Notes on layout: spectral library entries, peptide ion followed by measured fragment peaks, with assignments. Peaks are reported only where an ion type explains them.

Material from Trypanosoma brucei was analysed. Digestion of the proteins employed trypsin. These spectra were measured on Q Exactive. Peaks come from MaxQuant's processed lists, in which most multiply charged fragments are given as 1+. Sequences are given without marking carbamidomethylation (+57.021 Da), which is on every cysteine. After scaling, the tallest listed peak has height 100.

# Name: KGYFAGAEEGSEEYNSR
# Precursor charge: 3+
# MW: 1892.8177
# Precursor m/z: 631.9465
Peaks
1208.526/4% (b12-H2O+)
1097.494/8% (b11+)
1079.482/10% (b11-H2O+)
1070.438/14% (y9+)
1052.431/10% (y9-H2O+)
1010.457/18% (b10+)
992.453/4% (b10-H2O+)
953.436/19% (b9+)
941.396/58% (y8+)
923.385/22% (y8-H2O+)
884.375/30% (y7+)
866.366/7% (y7-H2O+)
824.395/68% (b8+)
806.385/7% (b8-H2O+)
797.341/54% (y6+)
796.400/5% (a8+)
779.332/18% (y6-H2O+)
695.352/60% (b7+)
677.336/4% (b7-H2O+)
668.299/100% (y5+)
667.359/5% (a7+)
650.285/17% (y5-H2O+)
624.314/30% (b6+)
567.296/18% (b5+)
539.257/99% (y4+)
522.227/9% (y4-NH3+)
496.256/12% (b4+)
376.194/36% (y3+)
368.161/4% (internal GYF)
359.168/11% (y3-NH3+)
349.186/5% (b3+)
262.151/19% (y2+)
259.094/15% (internal EE)
258.109/4% (internal GAE)
245.126/4% (y2-NH3+)
241.082/17% (internal EE-H2O)
217.082/10% (internal SE)
201.087/7% (internal AE)
199.072/9% (internal SE-H2O)
189.087/8% (internal SE-CO)
187.071/4% (internal EG)
175.119/16% (y1+)
169.061/5% (internal EG-H2O)
158.093/4% (y1-NH3+)
145.061/6% (internal GS)
136.076/31% (Y immonium)
129.066/8% (internal AG)
127.051/4% (internal GS-H2O)
120.081/11% (F immonium)
117.066/4% (internal GS-CO)
102.056/70% (E immonium)
101.072/5% (internal AG-CO)
Confidence in the match: almost certain, 99%

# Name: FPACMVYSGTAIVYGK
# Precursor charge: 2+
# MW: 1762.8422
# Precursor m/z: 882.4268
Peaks
1763.857/54% (p+)
1298.583/9% (b12+)
1288.664/25% (y12+)
1185.504/23% (b11+)
1167.500/38% (b11-H2O+)
1157.624/35% (y11+)
1096.462/18% (b10-H2O+)
1058.552/91% (y10+)
895.490/43% (y9+)
808.896/11% (y15++)
808.465/15% (y8+)
706.307/21% (b6+)
678.314/21% (a6+)
607.235/16% (b5+)
579.350/15% (y5+)
559.235/36% (internal PACMV)
476.196/22% (b4+)
466.267/55% (y4+)
460.170/32% (internal PACM)
391.148/16% (internal CMV)
367.199/100% (y3+)
329.128/47% (internal PAC)
316.166/22% (b3+)
292.078/9% (internal CM)
245.129/44% (b2+)
232.075/10% (internal AC)
217.134/35% (a2+)
204.135/66% (y2+)
186.123/18% (y2-H2O+)
169.097/16% (internal PA)
147.113/46% (y1+)
141.103/13% (internal PA-CO)
136.076/27% (Y immonium)
130.087/23% (y1-NH3+)
129.103/41% (y1-H2O+)
120.081/58% (F immonium)
Confidence in the match: almost certain, 99%